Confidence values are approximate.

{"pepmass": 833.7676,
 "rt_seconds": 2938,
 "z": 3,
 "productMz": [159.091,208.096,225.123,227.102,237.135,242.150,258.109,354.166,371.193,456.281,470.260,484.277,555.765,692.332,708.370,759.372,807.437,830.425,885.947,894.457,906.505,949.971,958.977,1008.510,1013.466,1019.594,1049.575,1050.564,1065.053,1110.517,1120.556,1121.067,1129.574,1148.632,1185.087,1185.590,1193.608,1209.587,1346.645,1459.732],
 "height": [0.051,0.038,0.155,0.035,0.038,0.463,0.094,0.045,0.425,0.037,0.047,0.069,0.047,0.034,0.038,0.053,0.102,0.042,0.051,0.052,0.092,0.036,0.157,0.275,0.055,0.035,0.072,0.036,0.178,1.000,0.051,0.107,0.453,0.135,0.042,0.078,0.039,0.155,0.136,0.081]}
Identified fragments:
m/z 225.123: b2-NH3
m/z 237.135: HV internal
m/z 242.150: b2
m/z 258.109: QE internal
m/z 354.166: b3-NH3
m/z 371.193: b3
m/z 456.281: a4
m/z 470.260: QEIV internal
m/z 484.277: b4
m/z 555.765: y10^2
m/z 692.332: y6
m/z 830.425: y15^2
m/z 885.947: y16-NH3^2
m/z 894.457: y16^2
m/z 949.971: y17-H2O^2
m/z 958.977: y17^2
m/z 1008.510: y18^2
m/z 1013.466: y9
m/z 1065.053: y19^2
m/z 1110.517: y10
m/z 1121.067: y20-NH3^2
m/z 1129.574: y20^2
m/z 1185.087: y21-NH3^2
m/z 1185.590: y21-NH3^2 isotope
m/z 1193.608: y21^2
m/z 1209.587: y11
m/z 1346.645: y12
m/z 1459.732: y13
Putative peptide: IQEIVEQSILHVPSSFNSQSTR
Reliability: 99%
Next best: none close
Monoisotopic mass: 2498.2765 Da
Intensity explained: 86%
Cleavages seen: 13 of 21
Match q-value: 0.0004

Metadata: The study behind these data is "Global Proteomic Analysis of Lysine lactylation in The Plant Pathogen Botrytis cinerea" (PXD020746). Proteome-wide survey of lysine lactylation in the necrotrophic plant pathogen Botrytis cinerea. Mycelial proteins from a pooled set of cultures were digested, lactylated peptides were enriched with a pan anti-lactyllysine antibody and identified by LC-MS/MS; there is no comparison between conditions. Recorded for this sample: organism: Botrytis cinerea; strain: B05.10; material: mycelium; genotype: wild type; medium: YEPD; extract: anti-lactyllysine enriched tryptic peptides. For digestion, trypsin was used. Instrument: Q Exactive HF; fragmentation: HCD.